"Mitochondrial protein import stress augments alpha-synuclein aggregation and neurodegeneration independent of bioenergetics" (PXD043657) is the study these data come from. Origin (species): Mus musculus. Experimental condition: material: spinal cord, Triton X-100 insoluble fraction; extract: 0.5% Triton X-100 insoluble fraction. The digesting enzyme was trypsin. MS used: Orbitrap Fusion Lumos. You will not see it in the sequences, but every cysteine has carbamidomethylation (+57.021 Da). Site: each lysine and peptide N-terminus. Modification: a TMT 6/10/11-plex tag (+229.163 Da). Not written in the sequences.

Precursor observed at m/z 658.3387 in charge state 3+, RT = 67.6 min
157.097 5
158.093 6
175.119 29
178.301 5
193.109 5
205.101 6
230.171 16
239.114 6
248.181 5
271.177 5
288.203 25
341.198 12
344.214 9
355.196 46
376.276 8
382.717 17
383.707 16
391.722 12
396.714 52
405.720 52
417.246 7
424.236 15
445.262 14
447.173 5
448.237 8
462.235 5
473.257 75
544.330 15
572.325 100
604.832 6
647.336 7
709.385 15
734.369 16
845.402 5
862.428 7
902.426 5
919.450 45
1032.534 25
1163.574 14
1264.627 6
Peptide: NEVHTMLGQSTEEIR - near certain, 99%
Mods: only the fixed ones | Chemical formula: C79[13C]4H138N23[15N]O29S | Calculated mass: 1971.9887 Da | Bonds covered: 13 of 14 | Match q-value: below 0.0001 | Source protein: Apolipoprotein E (Apoe, P08226) | Residues: 130-144 | Species: Mus musculus | Order not shown by the fragments: T11-E12
Annotation:
572.325: b3+
473.257: b2+
396.714: b5-H2O++
405.720: b5++
355.196: b4++
919.450: y8+
175.119: y1+
1032.534: y9+
288.203: y2+
230.171: cleaved tag
734.369: y6+
544.330: a3+
709.385: b4+
445.262: a2+
1163.574: y10+
344.214: b1+
862.428: y7+
417.246: y3+
647.336: y5+
158.093: y1-NH3+
239.114: int HT
1264.627: y11+
845.402: y7-NH3+
462.235: b6-H2O++
902.426: y8-NH3+
271.177: y2-NH3+
447.173: int STEE